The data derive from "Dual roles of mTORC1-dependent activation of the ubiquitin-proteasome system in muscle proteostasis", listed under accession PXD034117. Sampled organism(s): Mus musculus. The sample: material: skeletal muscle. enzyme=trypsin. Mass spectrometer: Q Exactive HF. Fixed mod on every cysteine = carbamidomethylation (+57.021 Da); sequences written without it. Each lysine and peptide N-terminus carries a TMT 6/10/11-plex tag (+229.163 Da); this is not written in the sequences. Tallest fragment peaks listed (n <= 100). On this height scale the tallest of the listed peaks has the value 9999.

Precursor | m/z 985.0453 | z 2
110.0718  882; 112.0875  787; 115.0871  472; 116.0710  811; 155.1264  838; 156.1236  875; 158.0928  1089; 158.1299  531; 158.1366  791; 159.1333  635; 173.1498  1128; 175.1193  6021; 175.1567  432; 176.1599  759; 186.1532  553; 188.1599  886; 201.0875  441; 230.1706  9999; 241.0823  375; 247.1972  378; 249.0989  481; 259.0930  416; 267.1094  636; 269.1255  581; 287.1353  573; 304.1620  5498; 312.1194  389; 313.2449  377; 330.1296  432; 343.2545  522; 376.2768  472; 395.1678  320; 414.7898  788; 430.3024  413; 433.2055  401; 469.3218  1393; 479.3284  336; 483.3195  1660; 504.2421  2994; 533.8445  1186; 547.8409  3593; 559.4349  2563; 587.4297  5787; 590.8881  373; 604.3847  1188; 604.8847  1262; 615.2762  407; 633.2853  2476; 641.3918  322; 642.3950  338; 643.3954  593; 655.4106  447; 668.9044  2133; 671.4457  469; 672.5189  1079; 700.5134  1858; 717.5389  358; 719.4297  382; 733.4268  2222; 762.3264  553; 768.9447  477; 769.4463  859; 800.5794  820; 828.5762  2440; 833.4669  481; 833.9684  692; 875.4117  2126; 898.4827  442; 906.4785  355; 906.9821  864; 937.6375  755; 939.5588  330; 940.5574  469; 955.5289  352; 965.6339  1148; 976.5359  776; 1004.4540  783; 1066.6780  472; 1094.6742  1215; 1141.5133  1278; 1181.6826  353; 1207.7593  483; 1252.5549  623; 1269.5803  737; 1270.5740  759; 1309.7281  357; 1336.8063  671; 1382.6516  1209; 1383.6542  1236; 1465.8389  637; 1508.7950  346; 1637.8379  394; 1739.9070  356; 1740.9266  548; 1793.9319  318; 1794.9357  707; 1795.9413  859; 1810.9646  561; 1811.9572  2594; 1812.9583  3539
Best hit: KIQHELEEAEER, uncertain; or KLQHELEEAEER, uncertain
Observed mass: 1968.076 Da
Fragment ions for the leading candidate:
Imm-H 110.0718
Imm-R-NH3 112.0875
y1-NH3+ 158.0928
y1+ 175.1193
internal EA 201.0875
whole tag 230.1706
internal EE-H2O 241.0823
internal HE-H2O 249.0989
internal EE 259.0930
internal HE 267.1094
y2-NH3+ 287.1353
y2+ 304.1620
internal EEA-H2O 312.1194
internal EEA 330.1296
internal QHE 395.1678
y3+ 433.2055
y4+ 504.2421
a1+ 559.4349
b1+ 587.4297
b6++ 604.3847
b6++ 13C 604.8847
y5-H2O+ 615.2762
y5+ 633.2853
b7++ 668.9044
a2+ 672.5189
b2+ 700.5134
b8++ 733.4268
y6+ 762.3264
b9++ 768.9447
b9++ 13C 769.4463
a3+ 800.5794
b3+ 828.5762
b10++ 833.4669
b10++ 13C 833.9684
y7+ 875.4117
a4+ 937.6375
b4+ 965.6339
precursor-NH3++ 976.5359
y8+ 1004.4540
a5+ 1066.6780
b5+ 1094.6742
y9+ 1141.5133
b6+ 1207.7593
y10-NH3+ 1252.5549
y10+ 1269.5803
y10+ 13C 1270.5740
b7+ 1336.8063
y11+ 1382.6516
y11+ 13C 1383.6542
b8+ 1465.8389